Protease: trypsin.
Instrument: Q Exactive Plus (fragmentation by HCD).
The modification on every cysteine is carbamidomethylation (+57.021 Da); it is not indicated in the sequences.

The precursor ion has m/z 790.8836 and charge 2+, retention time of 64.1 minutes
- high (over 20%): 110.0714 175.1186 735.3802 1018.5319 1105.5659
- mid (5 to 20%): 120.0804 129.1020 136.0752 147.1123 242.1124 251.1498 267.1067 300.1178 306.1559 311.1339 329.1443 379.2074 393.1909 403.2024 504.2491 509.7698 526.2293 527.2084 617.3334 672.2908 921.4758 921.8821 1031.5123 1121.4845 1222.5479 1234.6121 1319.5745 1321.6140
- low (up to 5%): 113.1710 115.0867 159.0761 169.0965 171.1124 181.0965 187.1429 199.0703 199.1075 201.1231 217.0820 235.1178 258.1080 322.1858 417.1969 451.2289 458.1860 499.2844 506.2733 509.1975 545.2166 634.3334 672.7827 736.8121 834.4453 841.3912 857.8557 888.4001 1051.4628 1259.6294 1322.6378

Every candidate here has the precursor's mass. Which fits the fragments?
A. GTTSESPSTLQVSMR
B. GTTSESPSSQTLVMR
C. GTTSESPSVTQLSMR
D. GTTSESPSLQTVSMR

C (GTTSESPSVTQLSMR).

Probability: 0.99
Fragment annotation:
mz,ion
159.08,b2
175.12,y1
199.07,SE-H2O internal
201.12,VT internal
217.08,SE internal
242.11,b3-H2O
306.16,y2
329.14,b4-H2O
393.19,y3
458.19,b5-H2O
506.27,y4
509.77,y9(2+)
545.22,b6-H2O
634.33,y5
735.38,y6
834.45,y7
921.48,y8
1018.53,y9
1105.57,y10
1234.61,y11